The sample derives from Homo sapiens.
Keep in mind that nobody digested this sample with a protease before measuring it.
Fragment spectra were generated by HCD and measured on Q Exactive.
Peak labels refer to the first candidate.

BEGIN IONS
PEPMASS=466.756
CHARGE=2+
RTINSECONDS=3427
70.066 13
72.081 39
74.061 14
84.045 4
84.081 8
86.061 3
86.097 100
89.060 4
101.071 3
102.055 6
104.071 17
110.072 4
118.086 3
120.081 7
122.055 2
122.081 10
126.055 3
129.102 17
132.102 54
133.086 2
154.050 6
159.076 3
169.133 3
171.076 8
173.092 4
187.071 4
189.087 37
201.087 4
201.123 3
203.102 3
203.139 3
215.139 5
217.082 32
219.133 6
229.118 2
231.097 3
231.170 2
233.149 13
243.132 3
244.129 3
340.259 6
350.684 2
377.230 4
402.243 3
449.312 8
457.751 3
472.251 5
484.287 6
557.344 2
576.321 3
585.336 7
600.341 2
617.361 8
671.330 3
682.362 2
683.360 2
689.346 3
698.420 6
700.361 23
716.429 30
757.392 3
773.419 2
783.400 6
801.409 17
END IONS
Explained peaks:
| m/z | ion |
|---|---|
| 72.081 | immonium V |
| 74.061 | immonium T |
| 84.045 | immonium E-H2O |
| 86.097 | immonium L/I |
| 102.055 | immonium E |
| 132.102 | y(1) |
| 189.087 | a(2) |
| 201.123 | int EV-CO |
| 215.139 | y(2)-H2O |
| 217.082 | b(2) |
| 229.118 | int EV |
| 233.149 | y(2) |
| 350.684 | b(6)^2 |
| 457.751 | parent-H2O^2 |
| 472.251 | b(4) |
| 484.287 | int VRLD |
| 557.344 | a(5) |
| 585.336 | b(5) |
| 617.361 | y(5) |
| 698.420 | y(6)-H2O |
| 700.361 | b(6) |
| 716.429 | y(6) |
| 773.419 | a(7) |
| 783.400 | b(7)-H2O |
| 801.409 | b(7) |
Plausible peptides:
1. SEVRLDTL | 99%
Chemical formula: C39H69N11O15 | Calculated mass: 931.4975 Da | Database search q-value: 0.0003 | Protein: Bridge-like lipid transfer protein family member 2 (BLTP2, Q14667) | Position in protein: 593-600 | Neutral mass: 931.497 Da | Stretches of unproven order: S1-E2